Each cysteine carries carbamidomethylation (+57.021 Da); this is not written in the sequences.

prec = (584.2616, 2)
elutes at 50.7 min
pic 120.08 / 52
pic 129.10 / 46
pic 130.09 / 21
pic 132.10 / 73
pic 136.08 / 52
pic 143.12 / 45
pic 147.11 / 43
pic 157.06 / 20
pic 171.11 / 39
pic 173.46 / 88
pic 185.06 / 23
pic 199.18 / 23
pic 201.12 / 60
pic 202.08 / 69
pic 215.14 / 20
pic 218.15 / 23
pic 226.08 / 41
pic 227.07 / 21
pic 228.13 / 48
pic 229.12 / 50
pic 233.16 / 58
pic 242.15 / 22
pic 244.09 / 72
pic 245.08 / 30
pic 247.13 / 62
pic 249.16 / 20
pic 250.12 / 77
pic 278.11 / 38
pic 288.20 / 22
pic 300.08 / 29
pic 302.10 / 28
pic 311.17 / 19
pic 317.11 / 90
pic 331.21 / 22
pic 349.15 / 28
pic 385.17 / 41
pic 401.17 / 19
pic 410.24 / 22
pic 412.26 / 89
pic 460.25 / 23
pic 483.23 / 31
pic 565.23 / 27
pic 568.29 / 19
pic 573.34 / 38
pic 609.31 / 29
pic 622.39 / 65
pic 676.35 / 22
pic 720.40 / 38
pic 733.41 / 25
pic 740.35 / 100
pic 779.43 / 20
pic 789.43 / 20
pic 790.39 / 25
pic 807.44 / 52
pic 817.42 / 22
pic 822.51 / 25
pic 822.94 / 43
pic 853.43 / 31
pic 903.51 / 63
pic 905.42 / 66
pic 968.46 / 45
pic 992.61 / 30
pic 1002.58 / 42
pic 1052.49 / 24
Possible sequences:
  NYADTLNEDL (fair)
Ions assigned: [(250.12, "a2+"), (132.10, "y1+"), (247.13, "y2+"), (136.08, "Imm-Y"), (229.12, "y2-H2O+"), (278.11, "b2+"), (349.15, "b3+"), (565.23, "b5+")]

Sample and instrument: The peptides come from proteins digested with trypsin. Instrument and fragmentation method: Orbitrap Fusion, HCD.